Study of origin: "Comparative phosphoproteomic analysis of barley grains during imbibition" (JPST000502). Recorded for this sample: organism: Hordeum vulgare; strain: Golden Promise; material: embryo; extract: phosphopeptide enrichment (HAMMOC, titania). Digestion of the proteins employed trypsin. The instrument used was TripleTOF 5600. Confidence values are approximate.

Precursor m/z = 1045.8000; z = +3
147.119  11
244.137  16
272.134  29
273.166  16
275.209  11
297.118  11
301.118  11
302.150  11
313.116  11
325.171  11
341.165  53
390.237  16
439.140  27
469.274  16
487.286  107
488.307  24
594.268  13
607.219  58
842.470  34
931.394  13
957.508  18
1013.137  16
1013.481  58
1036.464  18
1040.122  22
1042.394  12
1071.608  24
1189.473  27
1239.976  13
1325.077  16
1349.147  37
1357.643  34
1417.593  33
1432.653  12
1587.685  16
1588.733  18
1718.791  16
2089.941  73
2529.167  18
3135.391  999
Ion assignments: y2 +KK (275.209), y3 +D (390.237), y4 +P (487.286), y8 (842.470), y9 +D (957.508), y13 (1357.643), y16 +MTE (1718.791), y23 (2529.167), y25++ +PA (1349.147), y26++ +S[+79.9663] (1432.653), b2 +RD (272.134), b3 +S[+79.9663] (439.140), b5 +PA (607.219), b8 +PIN (931.394), b10 +EE (1189.473), b12 +VE (1417.593), b24++ (1325.077), y4-H2O (469.274), a2 (244.137), precursor-H3PO4+++ (1013.137), precursor-NH3+++ (1040.122), precursor (3135.391)
Best candidate: RDS[+79.9663]PAPINEEVEMTEADDVDNAAVPDKK
Assignment confidence: 90%
Also possible: none
Modified residues: phosphorylation on S3; Formula: C126H204N35O54PS; Mass error: +1.0 ppm; Cleavages seen: 12 of 27; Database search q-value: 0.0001; Stretches of unproven order: R1-D2, P4-A5, P6-N8, V11-E12, M13-E15, A16-V19, N21-V24